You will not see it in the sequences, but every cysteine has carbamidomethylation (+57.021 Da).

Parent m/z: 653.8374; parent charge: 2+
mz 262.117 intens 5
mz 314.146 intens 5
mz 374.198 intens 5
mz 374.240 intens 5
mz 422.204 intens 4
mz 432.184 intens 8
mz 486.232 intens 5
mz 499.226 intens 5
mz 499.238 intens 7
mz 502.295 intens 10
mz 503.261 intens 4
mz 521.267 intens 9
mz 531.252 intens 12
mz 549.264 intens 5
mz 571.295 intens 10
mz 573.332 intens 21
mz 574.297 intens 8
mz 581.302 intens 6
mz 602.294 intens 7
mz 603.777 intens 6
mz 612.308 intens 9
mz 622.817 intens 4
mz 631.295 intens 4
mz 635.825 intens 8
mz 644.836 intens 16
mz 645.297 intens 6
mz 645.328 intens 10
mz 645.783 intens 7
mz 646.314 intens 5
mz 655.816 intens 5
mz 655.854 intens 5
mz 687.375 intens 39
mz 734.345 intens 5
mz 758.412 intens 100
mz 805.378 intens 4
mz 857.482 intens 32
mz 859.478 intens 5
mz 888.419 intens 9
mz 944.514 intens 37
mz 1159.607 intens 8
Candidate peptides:
- FGGTSVANAQNIK - 0.99
Modifications: none
Chemical formula: C56H91N17O19
Monoisotopic mass: 1305.6677 Da
Mass error: -5.7 ppm
Share of listed intensity explained: 75%
Bonds covered: 9 of 12
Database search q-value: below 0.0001
Precursor neutral mass: 1305.660 Da
Order taken from the database: N11-K13
Annotation: 262.117 b3+, 314.146 int(NAQ), 374.240 y3+, 432.184 b5-H2O+, 502.295 y4+, 521.267 a6+, 531.252 b6-H2O+, 549.264 b6+, 571.295 y12-H2O++, 573.332 y5+, 602.294 b7-H2O+, 644.836 prec-H2O++, 645.328 prec-NH3++, 687.375 y6+, 734.345 b8+, 758.412 y7+, 805.378 b9+, 857.482 y8+, 944.514 y9+, 1159.607 y12+

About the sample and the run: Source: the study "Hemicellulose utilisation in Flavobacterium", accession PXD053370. The sample comes from Flavobacterium sp. F52. Sample details: strain: DSM2064 (UW101); material: whole cells; medium: minimal A medium with glucose. Digest: trypsin. The spectra were recorded on Orbitrap Fusion.